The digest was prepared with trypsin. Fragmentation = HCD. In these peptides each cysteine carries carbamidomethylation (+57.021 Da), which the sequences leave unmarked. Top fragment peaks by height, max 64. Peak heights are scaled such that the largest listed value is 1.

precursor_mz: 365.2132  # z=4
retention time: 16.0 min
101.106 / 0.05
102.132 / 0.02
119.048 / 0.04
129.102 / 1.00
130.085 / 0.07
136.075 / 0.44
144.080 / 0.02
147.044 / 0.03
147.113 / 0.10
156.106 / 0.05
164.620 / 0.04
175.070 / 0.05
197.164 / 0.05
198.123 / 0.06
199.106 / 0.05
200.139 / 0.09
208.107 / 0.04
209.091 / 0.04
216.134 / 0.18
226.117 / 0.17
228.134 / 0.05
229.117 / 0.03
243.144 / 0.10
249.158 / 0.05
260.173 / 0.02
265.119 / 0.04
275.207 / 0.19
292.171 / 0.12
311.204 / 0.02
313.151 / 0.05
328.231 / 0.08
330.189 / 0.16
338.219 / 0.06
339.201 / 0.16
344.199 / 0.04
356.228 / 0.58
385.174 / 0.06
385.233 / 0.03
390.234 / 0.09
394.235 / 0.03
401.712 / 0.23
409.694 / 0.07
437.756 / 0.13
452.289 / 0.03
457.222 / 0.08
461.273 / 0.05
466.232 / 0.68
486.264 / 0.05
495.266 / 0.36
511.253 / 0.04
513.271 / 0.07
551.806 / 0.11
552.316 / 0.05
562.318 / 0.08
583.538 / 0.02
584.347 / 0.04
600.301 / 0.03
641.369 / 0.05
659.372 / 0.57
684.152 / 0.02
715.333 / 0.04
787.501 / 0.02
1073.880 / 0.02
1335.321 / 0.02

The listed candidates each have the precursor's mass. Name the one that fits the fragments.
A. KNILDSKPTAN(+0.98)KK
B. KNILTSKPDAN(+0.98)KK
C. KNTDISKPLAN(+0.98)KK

Option A, KNILDSKPTAN(+0.98)KK. Ion types: b and y; matched: 14 for A, 8 for B and 6 for C.

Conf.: very high
Labelled peaks:
101.106	a1
129.102	y1-H2O
130.085	y1-NH3
147.113	y1
198.123	internal-SK-H2O
199.106	internal-PT
200.139	internal-NI-CO
216.134	internal-SK
226.117	b2-NH3
228.134	internal-NI
229.117	internal-LD
243.144	b2
275.207	y2
292.171	y8+++
328.231	a3
330.189	y6++
338.219	b3-H2O
339.201	b3-NH3
356.228	b3
385.174	internal-PTAN(+0.98)
385.233	y7-H2O++
390.234	y3
394.235	y7++
437.756	y8++
452.289	b4-NH3
461.273	y4
486.264	y9-H2O++
495.266	y9++
551.806	y10++
562.318	y5
659.372	y6